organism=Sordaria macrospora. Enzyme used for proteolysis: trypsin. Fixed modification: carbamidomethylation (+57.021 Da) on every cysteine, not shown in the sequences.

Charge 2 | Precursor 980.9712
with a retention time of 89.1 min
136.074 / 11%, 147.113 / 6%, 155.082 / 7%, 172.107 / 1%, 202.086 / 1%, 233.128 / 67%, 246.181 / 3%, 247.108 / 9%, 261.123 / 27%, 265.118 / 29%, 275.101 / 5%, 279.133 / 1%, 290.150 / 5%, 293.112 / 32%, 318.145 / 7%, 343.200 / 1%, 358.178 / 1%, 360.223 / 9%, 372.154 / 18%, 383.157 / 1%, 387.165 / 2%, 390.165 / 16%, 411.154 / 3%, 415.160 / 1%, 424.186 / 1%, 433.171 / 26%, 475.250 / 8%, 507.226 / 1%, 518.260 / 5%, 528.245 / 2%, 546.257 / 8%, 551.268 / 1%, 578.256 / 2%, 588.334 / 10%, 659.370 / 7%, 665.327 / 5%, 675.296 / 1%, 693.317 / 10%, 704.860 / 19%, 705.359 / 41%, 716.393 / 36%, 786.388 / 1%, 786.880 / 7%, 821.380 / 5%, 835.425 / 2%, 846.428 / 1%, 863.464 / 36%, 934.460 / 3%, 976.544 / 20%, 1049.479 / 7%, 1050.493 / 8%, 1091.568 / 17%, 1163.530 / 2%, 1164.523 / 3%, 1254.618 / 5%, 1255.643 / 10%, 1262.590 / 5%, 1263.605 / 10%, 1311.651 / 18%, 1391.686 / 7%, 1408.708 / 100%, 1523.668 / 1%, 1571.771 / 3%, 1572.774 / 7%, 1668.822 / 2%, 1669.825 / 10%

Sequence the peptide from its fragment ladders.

At charge 2+, a precursor m/z of 980.9712 gives a neutral mass of 1959.928 Da.

y ions: C-terminus first, starting mass water plus a proton (19.018):
y1 147.113: +128.095 = K
y2 246.181: +99.068 = V
y3 360.223: +114.042 = N
y4 475.250: +115.027 = D
y5 588.334: +113.084 = L/I
y6 659.370: +71.036 = A
y7 716.393: +57.023 = G
y8 863.464: +147.071 = F
y9 976.544: +113.080 = L/I
y10 1091.568: +115.024 = D
y12 1311.651: +220.083 = a mass that would fit G + Y
y13 1408.708: +97.057 = P
y14 1571.771: +163.063 = Y
y15 1668.822: +97.051 = P
Delta mass, final y ion to intact peptide (MH+): 292.11 = a mass that would fit E + Y

The b series goes from the N-terminus, and its starting value is a proton (1.007):
b2 293.112: +292.105 = a mass that would fit E + Y
b3 390.165: +97.053 = P

The steps fix [gap 292.105]PYP[gap 220.083]DLFGALDNVK, where a mass stands for residues that they leave open. Leu and Ile weigh the same, so both are written L.

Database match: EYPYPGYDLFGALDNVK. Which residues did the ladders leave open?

The gap of 292.105 is EY, calculated 292.106.
The gap of 220.083 is GY, calculated 220.085.
Its calculated mass is 1959.925 Da, and the precursor gives 1959.928.

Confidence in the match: very high, 99%
Ion assignments:
147.113 y1 +K
246.181 y2 +V
360.223 y3 +N
475.250 y4 +D
588.334 y5 +L
659.370 y6 +A
716.393 y7 +G
863.464 y8 +F
976.544 y9 +L
1091.568 y10 +D
1311.651 y12 +GY
1408.708 y13 +P
704.860 y13 2+
1571.771 y14 +Y
786.388 y14 2+
1668.822 y15 +P
293.112 b2 +EY
390.165 b3 +P
343.200 y3-NH3
846.428 y8-NH3
1391.686 y13-NH3
275.101 b2-H2O
372.154 b3-H2O
265.118 a2
155.082 internal PG
233.128 internal YP-CO
261.123 internal YP
318.145 internal YPG
358.178 internal PYP
424.186 internal YPY
433.171 internal PGYD
546.257 internal PGYDL
578.256 internal PYPGY
136.074 Y immonium